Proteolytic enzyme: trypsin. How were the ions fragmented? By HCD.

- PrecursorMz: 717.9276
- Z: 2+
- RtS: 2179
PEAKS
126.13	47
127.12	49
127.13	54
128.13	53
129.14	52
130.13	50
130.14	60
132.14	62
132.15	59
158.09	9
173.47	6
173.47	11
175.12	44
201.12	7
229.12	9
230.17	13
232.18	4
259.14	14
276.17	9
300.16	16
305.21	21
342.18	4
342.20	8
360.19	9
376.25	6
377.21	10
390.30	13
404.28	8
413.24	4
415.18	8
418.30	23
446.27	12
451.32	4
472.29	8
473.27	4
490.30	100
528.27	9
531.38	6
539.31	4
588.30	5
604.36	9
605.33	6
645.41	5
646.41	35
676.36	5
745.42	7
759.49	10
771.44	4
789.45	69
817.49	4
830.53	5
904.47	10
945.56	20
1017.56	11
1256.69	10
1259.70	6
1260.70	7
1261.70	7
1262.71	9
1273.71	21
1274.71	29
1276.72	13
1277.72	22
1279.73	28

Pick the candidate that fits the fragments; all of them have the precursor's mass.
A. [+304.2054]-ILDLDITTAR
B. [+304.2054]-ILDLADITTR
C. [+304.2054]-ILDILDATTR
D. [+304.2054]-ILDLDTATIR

Which one? B, [+304.2054]-ILDLADITTR. Matching the b and y ions to the spectrum gives 10 for A, 15 for B, 12 for C and 10 for D.

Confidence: 99%
Peak identities: y4 (490.30), y7 (789.45), y1 (175.12), b3 (646.41), b1 (418.30), tag ion (305.21), b6 (945.56), int(DLA) (300.16), y2-NH3 (259.14), a1 (390.30), y9 (1017.56), y8 (904.47), b4 (759.49), y3 (377.21), y3-NH3 (360.19), y1-NH3 (158.09), y2 (276.17), int(LDL) (342.20), y4-H2O (472.29), int(DLAD) (415.18), y5 (605.33), b2 (531.38), y5-NH3 (588.30), y6 (676.36), b5 (830.53), y4-NH3 (473.27), y7-H2O (771.44), int(LDLA) (413.24)